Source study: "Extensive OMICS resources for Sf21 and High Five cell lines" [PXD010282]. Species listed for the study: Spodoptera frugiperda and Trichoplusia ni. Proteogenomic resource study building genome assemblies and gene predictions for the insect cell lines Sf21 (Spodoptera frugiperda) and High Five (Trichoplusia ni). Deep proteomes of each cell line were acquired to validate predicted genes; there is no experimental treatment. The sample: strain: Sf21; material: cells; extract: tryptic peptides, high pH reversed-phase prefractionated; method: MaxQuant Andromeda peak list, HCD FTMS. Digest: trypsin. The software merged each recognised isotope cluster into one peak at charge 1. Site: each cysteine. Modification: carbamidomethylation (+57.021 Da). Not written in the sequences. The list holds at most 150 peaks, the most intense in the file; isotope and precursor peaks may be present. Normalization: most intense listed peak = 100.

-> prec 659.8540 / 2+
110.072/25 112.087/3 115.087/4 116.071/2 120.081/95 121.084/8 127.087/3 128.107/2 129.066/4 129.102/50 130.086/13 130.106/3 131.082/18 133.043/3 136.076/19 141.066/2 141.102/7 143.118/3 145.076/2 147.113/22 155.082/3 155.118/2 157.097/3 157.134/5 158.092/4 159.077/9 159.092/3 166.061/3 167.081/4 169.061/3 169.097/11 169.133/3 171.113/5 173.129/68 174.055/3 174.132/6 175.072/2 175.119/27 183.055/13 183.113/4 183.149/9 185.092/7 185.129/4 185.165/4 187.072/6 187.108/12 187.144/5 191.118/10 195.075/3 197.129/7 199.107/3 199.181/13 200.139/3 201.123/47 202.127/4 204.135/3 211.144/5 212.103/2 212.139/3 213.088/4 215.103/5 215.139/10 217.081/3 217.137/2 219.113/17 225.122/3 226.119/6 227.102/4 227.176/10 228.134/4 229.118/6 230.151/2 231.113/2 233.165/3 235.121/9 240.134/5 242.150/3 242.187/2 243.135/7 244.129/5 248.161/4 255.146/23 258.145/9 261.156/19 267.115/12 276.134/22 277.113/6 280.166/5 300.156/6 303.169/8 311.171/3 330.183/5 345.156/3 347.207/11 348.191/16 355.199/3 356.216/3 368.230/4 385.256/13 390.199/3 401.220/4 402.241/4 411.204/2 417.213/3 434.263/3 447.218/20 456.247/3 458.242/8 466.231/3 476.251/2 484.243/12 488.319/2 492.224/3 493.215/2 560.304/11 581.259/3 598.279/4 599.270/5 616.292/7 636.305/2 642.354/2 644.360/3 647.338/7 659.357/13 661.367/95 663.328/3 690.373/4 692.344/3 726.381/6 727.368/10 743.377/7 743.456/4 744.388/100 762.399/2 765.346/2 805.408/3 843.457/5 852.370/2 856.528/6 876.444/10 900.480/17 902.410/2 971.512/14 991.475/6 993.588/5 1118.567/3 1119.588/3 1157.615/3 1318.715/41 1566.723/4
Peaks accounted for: 147.113 (y1 +K), 261.156 (y2 +N), 390.199 (y3 +E), 447.218 (y4 +G), 560.304 (y5 +L), 647.338 (y6 +S), 744.388 (y7 +P), 843.457 (y8 +V), 900.480 (y9 +G), 971.512 (y10 +A), 201.123 (b2 +SL), 348.191 (b3 +F), 476.251 (b5 +AG), 129.102 (y1-18), 130.086 (y1-17), 244.129 (y2-17), 726.381 (y7-18), 727.368 (y7-17), 183.113 (b2-18), 330.183 (b3-18), 401.220 (b4-18), 458.242 (b5-18), 173.129 (a2), 129.066 (internal AG), 143.118 (internal LG-28), 157.097 (internal GV), 159.077 (internal GE-28), 167.081 (internal PS-18), 169.061 (internal GE-18), 169.133 (internal VP-28), 171.113 (internal LG), 185.092 (internal PS), 187.072 (internal GE), 191.118 (internal FA-28), 197.129 (internal VP), 219.113 (internal FA), 228.134 (internal AGV), 240.134 (internal SLG-18), 258.145 (internal SLG), 276.134 (internal FAG), 300.156 (internal LGE), 355.199 (internal PSLG), 484.243 (internal PSLGE), 120.081 (immonium F), 121.084 (immonium F M+1), 130.106 (y1-18 M+1), 174.132 (a2 M+1), 202.127 (b2 M+1)
Peptide candidates:
- SLFAGVPSLGENK: 99%
Chemical formula: C59H95N15O19
Mass error: +0.4 ppm
Share of listed intensity explained: 51%
Bonds covered: 11 of 12
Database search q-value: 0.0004
Measured neutral mass: 1317.693 Da